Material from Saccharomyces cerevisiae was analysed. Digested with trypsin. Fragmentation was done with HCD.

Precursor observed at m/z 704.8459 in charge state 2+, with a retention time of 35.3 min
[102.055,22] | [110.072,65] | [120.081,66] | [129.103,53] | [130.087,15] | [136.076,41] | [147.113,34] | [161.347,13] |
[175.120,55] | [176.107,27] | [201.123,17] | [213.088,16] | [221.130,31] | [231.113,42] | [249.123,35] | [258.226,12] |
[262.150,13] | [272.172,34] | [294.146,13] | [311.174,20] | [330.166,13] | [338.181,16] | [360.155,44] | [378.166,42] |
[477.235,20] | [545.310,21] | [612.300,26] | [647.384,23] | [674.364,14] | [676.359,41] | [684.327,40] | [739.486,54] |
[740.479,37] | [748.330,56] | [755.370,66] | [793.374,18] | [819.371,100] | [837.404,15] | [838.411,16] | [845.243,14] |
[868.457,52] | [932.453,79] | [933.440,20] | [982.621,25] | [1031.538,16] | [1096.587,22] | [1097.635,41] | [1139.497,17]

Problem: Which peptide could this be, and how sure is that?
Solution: FTEVLAAEM(ox)EPR (confidence 0.99)

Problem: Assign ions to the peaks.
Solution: immonium E = 102.055; immonium F = 120.081; y1 = 175.120; a2 = 221.130; b2-H2O = 231.113; b2 = 249.123; y2 = 272.172; internal-TEV = 330.166; b3-H2O = 360.155; b3 = 378.166; b4 = 477.235; y6 = 748.330; y7-CH4SO = 755.370; y7 = 819.371; y8-CH4SO = 868.457; y8 = 932.453

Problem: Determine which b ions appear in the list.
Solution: b2, b3 and b4.